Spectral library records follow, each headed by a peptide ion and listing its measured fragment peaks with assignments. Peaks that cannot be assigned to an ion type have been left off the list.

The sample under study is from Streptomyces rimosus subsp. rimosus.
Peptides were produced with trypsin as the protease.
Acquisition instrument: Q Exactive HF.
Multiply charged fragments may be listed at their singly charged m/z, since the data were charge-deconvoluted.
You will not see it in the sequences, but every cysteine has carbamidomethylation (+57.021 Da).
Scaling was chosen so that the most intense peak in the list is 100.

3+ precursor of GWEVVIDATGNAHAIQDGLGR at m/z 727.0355
159.0910 13 imm. W
175.1195 27 y1
201.1239 27 int(EV-CO)
216.1142 43 a2
229.1188 29 int(EV)
244.1091 100 b2
286.1395 11 int(DGL)
300.1551 12 int(IDA)
328.1862 18 int(EVV)
373.1514 70 b3
402.2469 54 y4
472.2198 27 b4
517.2744 13 y5
571.2899 9 b5
645.3325 30 y6
758.4181 31 y7
829.4543 54 y8
953.4683 18 b9-H2O
966.5089 9 y9
1037.5529 17 y10
1151.5880 10 y11
1208.6140 58 y12
1309.6613 41 y13
1362.6898 13 y14-H2O
1380.7014 50 y14
1495.7296 74 y15
1591.7878 16 y16-NH3
1608.8132 78 y16
1689.8658 9 y17-H2O
1707.8822 50 y17
1806.9547 17 y18
Match probability: 0.99